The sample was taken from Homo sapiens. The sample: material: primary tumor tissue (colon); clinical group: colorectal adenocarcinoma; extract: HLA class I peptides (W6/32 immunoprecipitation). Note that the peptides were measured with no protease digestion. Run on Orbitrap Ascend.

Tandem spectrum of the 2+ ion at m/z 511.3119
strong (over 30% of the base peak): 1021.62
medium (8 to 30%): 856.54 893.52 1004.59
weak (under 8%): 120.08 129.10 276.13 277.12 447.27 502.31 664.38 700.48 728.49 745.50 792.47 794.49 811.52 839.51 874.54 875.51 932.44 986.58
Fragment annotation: 120.08 imm(F); 276.13 y2-H2O; 277.12 y2-NH3; 447.27 y7²⁺; 502.31 precursor-H2O²⁺; 664.38 y5; 792.47 y6; 839.51 b7-NH3; 856.54 b7; 875.51 y7-H2O; 893.52 y7; 1021.62 precursor
Match: KTKRTIQF (confident, 99%)
Precursor error: +1.2 ppm | Explained intensity: 79% | Precursor neutral mass: 1020.609 Da | Order not shown by the fragments: R4-Q7